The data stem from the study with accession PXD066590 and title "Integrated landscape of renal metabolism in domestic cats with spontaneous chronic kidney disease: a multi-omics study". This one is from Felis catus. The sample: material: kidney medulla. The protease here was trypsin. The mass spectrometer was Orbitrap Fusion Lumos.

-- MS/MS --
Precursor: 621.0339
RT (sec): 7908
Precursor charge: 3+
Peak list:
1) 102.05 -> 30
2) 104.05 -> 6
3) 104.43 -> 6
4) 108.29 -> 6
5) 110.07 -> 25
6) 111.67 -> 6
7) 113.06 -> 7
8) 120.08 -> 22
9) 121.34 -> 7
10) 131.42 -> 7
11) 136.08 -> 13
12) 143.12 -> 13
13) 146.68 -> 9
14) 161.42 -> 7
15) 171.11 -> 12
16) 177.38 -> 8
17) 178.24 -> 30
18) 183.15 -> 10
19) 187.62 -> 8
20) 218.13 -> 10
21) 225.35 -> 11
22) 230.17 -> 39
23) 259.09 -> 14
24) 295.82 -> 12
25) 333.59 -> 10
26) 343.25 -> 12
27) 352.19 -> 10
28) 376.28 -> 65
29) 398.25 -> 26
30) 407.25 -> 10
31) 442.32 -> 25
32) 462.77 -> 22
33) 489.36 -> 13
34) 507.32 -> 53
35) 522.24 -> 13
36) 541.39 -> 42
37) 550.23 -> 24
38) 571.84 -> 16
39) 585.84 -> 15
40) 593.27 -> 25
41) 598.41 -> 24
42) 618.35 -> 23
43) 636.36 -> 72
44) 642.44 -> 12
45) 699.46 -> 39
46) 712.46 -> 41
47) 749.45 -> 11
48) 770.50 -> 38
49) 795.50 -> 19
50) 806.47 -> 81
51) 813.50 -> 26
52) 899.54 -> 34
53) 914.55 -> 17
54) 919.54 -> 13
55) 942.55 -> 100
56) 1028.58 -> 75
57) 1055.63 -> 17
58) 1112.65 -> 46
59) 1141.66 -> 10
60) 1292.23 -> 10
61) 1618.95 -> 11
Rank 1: [TMT6plex]-LVVGNTEIGIEMK[TMT6plex]
Certainty: secure
Modifications: a TMT 6/10/11-plex tag on the N-terminus and a TMT 6/10/11-plex tag on K13; Intensity explained: 55%; Backbone bonds with an ion: 12 of 12; Protein: Xanthine dehydrogenase/oxidase (XDH, Q9MYW6); Location: 257-269; Protein's organism: Felis catus; Order not shown by the fragments: none
Identified fragments: imm E (102.05), imm M (104.05), internal IG-CO (143.12), internal IG (171.11), whole tag (230.17), b1 (343.25), y1 (376.28), b2 (442.32), y2 (507.32), b3 (541.39), b4 (598.41), y3-H2O (618.35), y3 (636.36), b5 (712.46), y4 (749.45), b6-H2O (795.50), y5 (806.47), b6 (813.50), a7 (914.55), y6 (919.54), b7 (942.55), b8 (1055.63), b9 (1112.65)